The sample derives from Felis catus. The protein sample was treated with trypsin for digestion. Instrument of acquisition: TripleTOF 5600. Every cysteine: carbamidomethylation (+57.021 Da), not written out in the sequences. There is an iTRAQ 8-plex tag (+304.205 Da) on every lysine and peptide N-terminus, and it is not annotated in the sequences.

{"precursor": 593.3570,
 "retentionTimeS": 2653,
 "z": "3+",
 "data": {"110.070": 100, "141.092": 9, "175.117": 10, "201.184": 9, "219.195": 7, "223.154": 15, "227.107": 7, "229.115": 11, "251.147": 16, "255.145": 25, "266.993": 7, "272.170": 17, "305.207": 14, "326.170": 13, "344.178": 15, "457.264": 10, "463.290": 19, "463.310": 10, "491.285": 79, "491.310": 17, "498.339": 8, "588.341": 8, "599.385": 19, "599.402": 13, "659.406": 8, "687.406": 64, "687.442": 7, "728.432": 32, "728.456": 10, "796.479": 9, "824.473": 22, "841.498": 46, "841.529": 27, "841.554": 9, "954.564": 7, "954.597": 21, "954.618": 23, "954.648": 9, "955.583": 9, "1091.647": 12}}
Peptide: WPVHLIETLLPR, probability 65%; alternatively WPVHLLETLLPR, probability 35%
Leucine and isoleucine cannot be told apart here.
Matched peaks (first sequence):
mz,ion
110.070,H immonium
175.117,y1
223.154,int(HL-28)
251.147,int(HL)
255.145,y2-17
272.170,y2
326.170,int(IET-18)
344.178,int(IET)
457.264,int(LIET)
463.290,a1
491.285,b1
498.339,y4
588.341,b2
599.385,y5
659.406,a3
687.406,b3
728.432,y6
796.479,a4
824.473,b4
841.529,y7
954.597,y8
1091.647,y9